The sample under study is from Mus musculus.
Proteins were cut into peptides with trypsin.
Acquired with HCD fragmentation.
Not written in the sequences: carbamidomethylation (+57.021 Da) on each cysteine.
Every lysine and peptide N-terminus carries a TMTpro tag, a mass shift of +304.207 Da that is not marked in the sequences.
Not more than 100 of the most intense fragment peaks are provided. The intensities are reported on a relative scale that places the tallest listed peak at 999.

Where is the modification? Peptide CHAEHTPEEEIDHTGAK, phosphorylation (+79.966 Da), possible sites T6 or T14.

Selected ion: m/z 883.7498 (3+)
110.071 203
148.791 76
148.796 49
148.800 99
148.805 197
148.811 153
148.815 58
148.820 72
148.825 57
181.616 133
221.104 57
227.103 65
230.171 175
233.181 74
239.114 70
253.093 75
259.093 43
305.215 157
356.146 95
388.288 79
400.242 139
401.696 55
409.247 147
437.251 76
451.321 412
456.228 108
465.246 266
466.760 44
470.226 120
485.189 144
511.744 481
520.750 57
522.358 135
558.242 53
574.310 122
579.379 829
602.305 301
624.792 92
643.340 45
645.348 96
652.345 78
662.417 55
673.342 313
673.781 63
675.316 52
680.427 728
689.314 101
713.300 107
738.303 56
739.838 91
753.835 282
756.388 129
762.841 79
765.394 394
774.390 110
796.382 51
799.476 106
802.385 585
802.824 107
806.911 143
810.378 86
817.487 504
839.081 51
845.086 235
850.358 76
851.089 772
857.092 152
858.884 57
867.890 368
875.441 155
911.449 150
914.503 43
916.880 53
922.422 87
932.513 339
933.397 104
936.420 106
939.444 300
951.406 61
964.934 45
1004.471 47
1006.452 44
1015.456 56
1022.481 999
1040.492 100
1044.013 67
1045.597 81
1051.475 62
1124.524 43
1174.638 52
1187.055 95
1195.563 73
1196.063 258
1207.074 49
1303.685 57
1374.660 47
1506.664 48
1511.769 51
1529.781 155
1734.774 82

CHAEHT(ph)PEEEIDHTGAK, modified at T6. Fits T6, not T14: y_4 at 680.427, y_11++ at 765.394 and y_5 at 817.487.

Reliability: confident
Marked peaks:
451.321: y_1
522.358: y_2
579.379: y_3
680.427: y_4
817.487: y_5
409.247: y_5++
932.513: y_6
466.760: y_6++
1045.597: y_7
1174.638: y_8
1303.685: y_9
652.345: y_9++
1529.781: y_11
765.394: y_11++
465.246: b_1
602.305: b_2
673.342: b_3
802.385: b_4
401.696: b_4++
939.444: b_5
470.226: b_5++
673.781: b_8++
738.303: b_9++
802.824: b_10++
916.880: b_12++
662.417: y_4-H2O
799.476: y_5-H2O
400.242: y_5-H2O++
914.503: y_6-H2O
643.340: y_9-H2O++
1511.769: y_11-H2O
756.388: y_11-H2O++
806.911: y_12-H3PO4++
875.441: y_13-H3PO4++
1044.013: y_16-H3PO4++
1022.481: b_6-H3PO4
511.744: b_6-H3PO4++
624.792: b_8-H3PO4++
689.314: b_9-H3PO4++
1506.664: b_10-H3PO4
753.835: b_10-H3PO4++
810.378: b_11-H3PO4++
850.358: b_11-H2O++
1734.774: b_12-H3PO4
867.890: b_12-H3PO4++
936.420: b_13-H3PO4++
1015.456: b_15-H3PO4++
437.251: a_1
574.310: a_2
645.348: a_3
774.390: a_4
911.449: a_5
851.089: precursor-H3PO4+++
221.104: int. HT-H2O
227.103: int. PE
239.114: int. HT
253.093: int. DH
259.093: int. EE
356.146: int. PEE
485.189: int. PEEE
713.300: int. PEEEID
110.071: immonium H
305.215: cleaved tag